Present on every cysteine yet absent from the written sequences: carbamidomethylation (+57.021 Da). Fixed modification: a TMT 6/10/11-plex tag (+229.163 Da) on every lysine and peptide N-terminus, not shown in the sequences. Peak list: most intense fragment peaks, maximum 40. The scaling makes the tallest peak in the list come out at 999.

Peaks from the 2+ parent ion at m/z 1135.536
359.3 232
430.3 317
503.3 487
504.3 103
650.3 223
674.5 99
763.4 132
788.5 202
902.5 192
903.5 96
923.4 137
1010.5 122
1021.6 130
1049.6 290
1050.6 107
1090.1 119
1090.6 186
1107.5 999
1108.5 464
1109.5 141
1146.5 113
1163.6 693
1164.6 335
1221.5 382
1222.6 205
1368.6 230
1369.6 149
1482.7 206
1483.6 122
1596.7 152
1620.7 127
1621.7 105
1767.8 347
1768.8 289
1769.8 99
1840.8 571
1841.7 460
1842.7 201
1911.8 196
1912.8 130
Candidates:
#1 EAPFNNFNPSCLFPACR, confident, 99%
PTMs: only the fixed ones
Monoisotopic mass: 2269.0611 Da
Backbone bonds with an ion: 12 of 16
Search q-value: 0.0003
Protein match: Carbonic anhydrase 3 (CA3, Q3SZX4)
Taxon: Bos taurus
Observed mass: 2269.057 Da
What each peak is: {"503.3": "y4", "650.3": "y5", "763.4": "y6", "923.4": "y7", "1010.5": "y8", "1107.5": "y9", "1221.5": "y10", "1368.6": "y11", "1482.7": "y12", "1596.7": "y13", "1840.8": "y15", "1911.8": "y16", "359.3": "b1", "430.3": "b2", "674.5": "b4", "788.5": "b5", "902.5": "b6", "1049.6": "b7", "1163.6": "b8", "1620.7": "b12", "1767.8": "b13", "1090.6": "y9-17", "1146.5": "b8-17", "1021.6": "a7", "504.3": "y4 13C", "903.5": "b6 13C", "1050.6": "b7 13C", "1108.5": "y9 13C", "1164.6": "b8 13C", "1222.6": "y10 13C", "1369.6": "y11 13C", "1483.6": "y12 13C", "1621.7": "b12 13C", "1768.8": "b13 13C", "1841.7": "y15 13C", "1912.8": "y16 13C"}

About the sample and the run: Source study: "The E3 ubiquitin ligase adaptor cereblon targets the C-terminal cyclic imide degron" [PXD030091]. The study's record names Homo sapiens and Bos taurus. Sample conditions: material: eye lens; extract: tryptic peptides, high-pH reversed-phase fraction; fraction: 4. For digestion, trypsin was used. MS2 spectra: CID, acquired on Orbitrap Fusion Lumos. Fragments were measured at unit resolution, so match them within 0.5 m/z.